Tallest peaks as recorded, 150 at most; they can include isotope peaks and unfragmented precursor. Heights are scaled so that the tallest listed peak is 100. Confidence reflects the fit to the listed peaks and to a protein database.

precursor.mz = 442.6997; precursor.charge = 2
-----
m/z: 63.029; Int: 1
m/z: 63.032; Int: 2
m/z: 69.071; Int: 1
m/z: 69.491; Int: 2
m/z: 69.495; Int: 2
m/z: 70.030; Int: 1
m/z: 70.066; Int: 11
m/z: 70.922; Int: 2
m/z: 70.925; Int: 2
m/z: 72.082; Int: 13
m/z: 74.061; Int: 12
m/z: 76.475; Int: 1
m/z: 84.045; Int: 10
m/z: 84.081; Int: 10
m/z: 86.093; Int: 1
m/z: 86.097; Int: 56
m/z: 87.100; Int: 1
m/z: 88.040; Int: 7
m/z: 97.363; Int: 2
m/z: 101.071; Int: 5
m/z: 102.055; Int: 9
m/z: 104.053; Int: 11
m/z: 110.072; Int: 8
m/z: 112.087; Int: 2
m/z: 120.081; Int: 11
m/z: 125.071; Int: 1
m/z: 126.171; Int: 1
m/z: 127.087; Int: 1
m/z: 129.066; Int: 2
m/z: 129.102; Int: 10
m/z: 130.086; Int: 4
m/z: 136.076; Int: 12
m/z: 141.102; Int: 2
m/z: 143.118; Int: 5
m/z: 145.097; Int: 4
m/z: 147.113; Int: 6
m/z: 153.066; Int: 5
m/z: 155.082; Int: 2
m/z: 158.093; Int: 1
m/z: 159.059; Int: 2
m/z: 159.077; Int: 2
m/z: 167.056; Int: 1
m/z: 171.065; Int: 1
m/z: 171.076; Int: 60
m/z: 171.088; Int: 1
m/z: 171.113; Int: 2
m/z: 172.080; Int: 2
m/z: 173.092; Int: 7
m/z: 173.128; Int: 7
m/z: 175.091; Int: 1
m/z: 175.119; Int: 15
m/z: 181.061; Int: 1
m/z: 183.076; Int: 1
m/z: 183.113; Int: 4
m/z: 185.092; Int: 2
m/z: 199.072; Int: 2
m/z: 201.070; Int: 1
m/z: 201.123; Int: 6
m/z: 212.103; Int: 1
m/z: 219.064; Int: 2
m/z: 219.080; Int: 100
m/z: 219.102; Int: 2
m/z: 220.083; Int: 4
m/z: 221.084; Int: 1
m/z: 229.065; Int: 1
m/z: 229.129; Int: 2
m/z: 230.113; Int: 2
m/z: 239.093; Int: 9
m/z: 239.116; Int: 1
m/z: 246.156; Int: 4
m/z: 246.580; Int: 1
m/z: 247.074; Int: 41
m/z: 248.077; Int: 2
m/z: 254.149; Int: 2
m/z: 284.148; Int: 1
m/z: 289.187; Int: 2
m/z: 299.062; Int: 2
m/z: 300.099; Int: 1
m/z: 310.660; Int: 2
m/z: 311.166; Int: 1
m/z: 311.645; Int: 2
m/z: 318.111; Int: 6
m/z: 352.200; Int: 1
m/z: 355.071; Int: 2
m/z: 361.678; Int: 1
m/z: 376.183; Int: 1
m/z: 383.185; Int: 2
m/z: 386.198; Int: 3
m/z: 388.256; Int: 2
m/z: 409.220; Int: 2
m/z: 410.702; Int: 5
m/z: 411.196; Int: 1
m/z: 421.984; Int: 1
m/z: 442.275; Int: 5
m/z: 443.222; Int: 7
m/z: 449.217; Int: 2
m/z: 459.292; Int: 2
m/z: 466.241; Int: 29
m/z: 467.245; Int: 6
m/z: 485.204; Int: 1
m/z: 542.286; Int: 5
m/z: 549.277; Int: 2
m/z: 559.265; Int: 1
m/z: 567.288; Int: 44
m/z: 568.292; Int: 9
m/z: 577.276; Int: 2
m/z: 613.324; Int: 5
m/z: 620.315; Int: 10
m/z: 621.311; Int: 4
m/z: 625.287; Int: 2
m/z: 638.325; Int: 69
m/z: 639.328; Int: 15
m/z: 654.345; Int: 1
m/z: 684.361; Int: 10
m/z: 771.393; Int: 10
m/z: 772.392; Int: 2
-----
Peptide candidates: {"DMATGYAR": "secure"}
Mods: none
Formula: C36H57N11O13S
Precursor error: -1.1 ppm
Bond coverage: 6 of 7
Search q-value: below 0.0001
Neutral mass: 883.385 Da
Matched peaks: [(219.080, "a2"), (638.325, "y6"), (567.288, "y5"), (247.074, "b2"), (466.241, "y4"), (639.328, "y6 13C"), (175.119, "y1"), (74.061, "immonium T"), (136.076, "immonium Y"), (104.053, "immonium M"), (620.315, "y6-H2O"), (568.292, "y5 13C"), (88.040, "a1"), (173.092, "int(AT)"), (318.111, "b3"), (467.245, "y4 13C"), (246.156, "y2"), (220.083, "a2 13C"), (145.097, "int(AT-CO)"), (229.129, "y2-NH3"), (310.660, "y6-H2O^2+"), (409.220, "y3"), (159.077, "int(TG)"), (549.277, "y5-H2O"), (248.077, "b2 13C"), (449.217, "y4-NH3"), (155.082, "int(AT-H2O)"), (112.087, "immonium R-NH3"), (230.113, "int(ATG)"), (221.084, "a2 13C2"), (229.065, "b2-H2O"), (158.093, "y1-NH3"), (376.183, "y7-H2O^2+"), (300.099, "b3-H2O"), (284.148, "y5^2+"), (212.103, "int(ATG-H2O)")]

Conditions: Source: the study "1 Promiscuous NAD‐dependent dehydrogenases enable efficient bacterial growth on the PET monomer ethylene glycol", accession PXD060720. Sample: Paracoccus denitrificans SD1. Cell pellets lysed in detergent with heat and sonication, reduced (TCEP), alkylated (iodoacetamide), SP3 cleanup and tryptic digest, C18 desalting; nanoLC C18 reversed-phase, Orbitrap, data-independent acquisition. Conditions of this sample: material: cells. Digest: trypsin. Which instrument and fragmentation? Orbitrap Exploris 480 and HCD.